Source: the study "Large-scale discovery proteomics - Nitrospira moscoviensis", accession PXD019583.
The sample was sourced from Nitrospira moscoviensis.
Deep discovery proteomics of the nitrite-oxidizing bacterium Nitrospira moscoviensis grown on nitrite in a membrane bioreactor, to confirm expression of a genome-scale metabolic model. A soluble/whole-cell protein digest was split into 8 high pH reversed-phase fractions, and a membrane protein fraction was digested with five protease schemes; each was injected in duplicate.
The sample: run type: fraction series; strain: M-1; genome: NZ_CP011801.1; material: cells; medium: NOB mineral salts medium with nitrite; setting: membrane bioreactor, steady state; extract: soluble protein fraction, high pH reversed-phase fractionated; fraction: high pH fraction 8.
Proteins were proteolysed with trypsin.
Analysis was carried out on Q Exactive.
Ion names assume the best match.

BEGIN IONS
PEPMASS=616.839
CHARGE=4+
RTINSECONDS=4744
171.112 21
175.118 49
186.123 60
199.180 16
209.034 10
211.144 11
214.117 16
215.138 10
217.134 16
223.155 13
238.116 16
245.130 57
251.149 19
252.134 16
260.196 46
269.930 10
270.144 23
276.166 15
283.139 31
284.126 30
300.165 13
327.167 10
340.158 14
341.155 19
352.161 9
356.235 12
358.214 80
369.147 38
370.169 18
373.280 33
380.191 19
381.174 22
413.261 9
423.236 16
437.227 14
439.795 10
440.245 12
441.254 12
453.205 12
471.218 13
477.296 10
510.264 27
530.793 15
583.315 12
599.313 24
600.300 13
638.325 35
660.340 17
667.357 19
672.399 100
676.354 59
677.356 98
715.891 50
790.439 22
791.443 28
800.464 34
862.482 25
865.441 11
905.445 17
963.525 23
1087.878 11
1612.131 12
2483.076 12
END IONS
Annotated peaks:
* 175.118 = y1 +R
* 276.166 = y2 +T
* 672.399 = y6
* 800.464 = y7 +Q
* 583.315 = y10++ +DLH
* 667.357 = y12++ +PA
* 715.891 = y13++ +P
* 214.117 = b2 +NV
* 186.123 = a2
* 381.174 = int. PPAD
* 437.227 = int. WLH
Putative peptide: NVWLHLGLTPPADLHQPISVTR
Conf.: good
Organism: Nitrospira moscoviensis | Residues whose order the peaks leave open: N1-V2, W3-T9, P11-A12, D13-H15, P17-V20